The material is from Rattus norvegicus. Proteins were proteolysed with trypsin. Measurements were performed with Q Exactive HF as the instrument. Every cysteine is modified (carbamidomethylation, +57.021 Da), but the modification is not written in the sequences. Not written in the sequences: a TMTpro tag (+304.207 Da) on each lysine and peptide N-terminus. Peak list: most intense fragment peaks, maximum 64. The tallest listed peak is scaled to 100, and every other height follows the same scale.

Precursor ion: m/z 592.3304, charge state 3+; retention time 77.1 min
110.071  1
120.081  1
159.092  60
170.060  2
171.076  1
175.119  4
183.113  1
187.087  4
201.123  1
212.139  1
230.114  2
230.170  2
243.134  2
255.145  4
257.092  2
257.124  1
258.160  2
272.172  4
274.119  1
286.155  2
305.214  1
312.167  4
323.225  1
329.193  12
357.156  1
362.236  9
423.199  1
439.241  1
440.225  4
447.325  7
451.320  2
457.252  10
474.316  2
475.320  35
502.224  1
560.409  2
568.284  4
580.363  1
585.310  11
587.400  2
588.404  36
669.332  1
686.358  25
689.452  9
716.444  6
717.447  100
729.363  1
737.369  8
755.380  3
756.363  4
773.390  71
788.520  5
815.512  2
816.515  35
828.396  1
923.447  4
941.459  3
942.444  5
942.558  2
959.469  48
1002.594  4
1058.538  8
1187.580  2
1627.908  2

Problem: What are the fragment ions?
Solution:
y1	175.119
y2	272.172
y3	329.193
y4	457.252
y5	585.310
y6	686.358
y7	773.390
y8	959.469
y9	1058.538
y10	1187.580
b1	362.236
b2	475.320
b3	588.404
b4	717.447
b5	816.515
b6	1002.594
y2-NH3	255.145
y3-NH3	312.167
y4-H2O	439.241
y4-NH3	440.225
y5-NH3	568.284
y6-NH3	669.332
y7-H2O	755.380
y7-NH3	756.363
y8-H2O	941.459
y8-NH3	942.444
a2	447.325
a3	560.409
a4	689.452
a5	788.520
int. TQ	230.114
int. LE	243.134
int. QQ	257.124
int. VW-CO	258.160
int. WS	274.119
int. VW	286.155
imm. W	159.092
cleaved tag	305.214

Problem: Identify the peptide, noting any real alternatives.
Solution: GILEVWSTQQGPR
Confidence in the match: 99%

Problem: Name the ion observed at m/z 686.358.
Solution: The peak at m/z 686.358 is the ion y6, which here means the last 6 residues (TQQGPR), charge 1+.

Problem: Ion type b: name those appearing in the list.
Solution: b1, b2, b3, b4, b5 and b6.